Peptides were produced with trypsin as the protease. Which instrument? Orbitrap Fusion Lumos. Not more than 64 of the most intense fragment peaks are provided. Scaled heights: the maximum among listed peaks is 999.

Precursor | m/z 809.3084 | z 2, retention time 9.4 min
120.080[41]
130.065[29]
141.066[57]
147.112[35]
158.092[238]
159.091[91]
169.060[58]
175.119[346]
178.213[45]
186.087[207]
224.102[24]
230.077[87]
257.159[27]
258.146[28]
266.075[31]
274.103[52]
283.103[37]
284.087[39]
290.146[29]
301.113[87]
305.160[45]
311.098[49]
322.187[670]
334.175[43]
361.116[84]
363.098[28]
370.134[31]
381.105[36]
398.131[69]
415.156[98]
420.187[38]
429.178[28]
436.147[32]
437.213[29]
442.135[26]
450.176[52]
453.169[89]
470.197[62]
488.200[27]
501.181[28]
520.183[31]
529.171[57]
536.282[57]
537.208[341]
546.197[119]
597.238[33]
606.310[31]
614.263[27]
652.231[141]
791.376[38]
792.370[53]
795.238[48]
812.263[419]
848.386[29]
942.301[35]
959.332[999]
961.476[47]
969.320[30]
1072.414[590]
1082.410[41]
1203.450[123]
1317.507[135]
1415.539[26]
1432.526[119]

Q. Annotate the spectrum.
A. y1 +R = 175.119, y2 +D = 290.146, y3 +C[Carbamidomethyl] = 450.176, y4 +S = 537.208, y5 +D = 652.231, y6 +C[Carbamidomethyl] = 812.263, y7 +F = 959.332, y8 +L = 1072.414, y9 +M = 1203.450, y10 +N = 1317.507, y11 +D = 1432.526, b2 +NA = 186.087, b3 +D = 301.113, b4 +N = 415.156, b5 +M = 546.197, y4-NH3 = 520.183, y6-NH3 = 795.238, y7-NH3 = 942.301, b2-NH3 = 169.060, b3-H2O = 283.103, b3-NH3 = 284.087, b4-NH3 = 398.131, b5-NH3 = 529.171, a2 = 158.092, int(DN) = 230.077, int(DNM) = 361.116, int(C[Carbamidomethyl]DS) = 363.098, immonium F = 120.080

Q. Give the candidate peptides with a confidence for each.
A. NADNMLFC[Carbamidomethyl]DSC[Carbamidomethyl]DR (almost certain, 99%)

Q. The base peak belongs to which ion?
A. m/z 959.332 is identified as y7, representing the last 7 residues (FCDSCDR), charge 1+.